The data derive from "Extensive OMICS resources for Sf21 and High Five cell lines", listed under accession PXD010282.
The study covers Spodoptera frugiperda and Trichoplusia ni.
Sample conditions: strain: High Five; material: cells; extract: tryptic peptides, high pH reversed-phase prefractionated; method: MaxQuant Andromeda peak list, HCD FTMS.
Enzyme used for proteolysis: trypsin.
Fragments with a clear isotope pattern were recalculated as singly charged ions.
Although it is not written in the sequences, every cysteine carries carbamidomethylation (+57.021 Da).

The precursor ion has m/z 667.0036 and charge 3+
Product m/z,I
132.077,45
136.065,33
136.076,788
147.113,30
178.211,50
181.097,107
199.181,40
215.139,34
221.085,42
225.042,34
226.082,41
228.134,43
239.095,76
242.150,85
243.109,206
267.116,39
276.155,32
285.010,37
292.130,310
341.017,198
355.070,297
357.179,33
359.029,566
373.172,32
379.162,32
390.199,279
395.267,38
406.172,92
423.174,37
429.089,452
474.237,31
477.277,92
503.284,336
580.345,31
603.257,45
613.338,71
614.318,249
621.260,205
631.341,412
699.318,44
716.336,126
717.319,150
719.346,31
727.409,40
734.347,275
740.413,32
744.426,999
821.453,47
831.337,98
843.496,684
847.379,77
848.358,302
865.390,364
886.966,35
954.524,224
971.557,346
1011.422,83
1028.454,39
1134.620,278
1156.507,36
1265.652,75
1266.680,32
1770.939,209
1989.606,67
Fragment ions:
147.113,y1 +K
276.155,y2 +E
390.199,y3 +N
503.284,y4 +L
631.341,y5 +Q
744.426,y6 +L
843.496,y7 +V
971.557,y8 +Q
1134.620,y9 +Y
1265.652,y10 +M
243.109,b2 +NQ
406.172,b3 +Y
621.260,b5 +NT
734.347,b6 +L
865.390,b7 +M
1028.454,b8 +Y
1156.507,b9 +Q
373.172,y3-NH3
613.338,y5-H2O
614.318,y5-NH3
727.409,y6-NH3
954.524,y8-NH3
477.277,y8-H2O²⁺
226.082,b2-NH3
603.257,b5-H2O
716.336,b6-H2O
717.319,b6-NH3
847.379,b7-H2O
848.358,b7-NH3
1011.422,b8-NH3
215.139,TL internal
228.134,QV internal
242.150,LQ internal
292.130,QY internal
357.179,LNE internal
379.162,YNT internal
136.076,Imm-Y
ID: NQYNTLMYQVLQLNEK
Confidence in the match: 99%
Formula: C88H139N23O28S; Calculated mass: 1997.9881 Da; Explained intensity: 73%; Bonds covered: 13 of 15; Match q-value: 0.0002; Source protein: Pre-mRNA cleavage complex 2 protein Pcf11 isoform X1 (LOC113502975, A0A7E5WIE8); Location: 707-722; Observed mass: 1997.989 Da; Residues whose order the peaks leave open: N1-Q2, N4-T5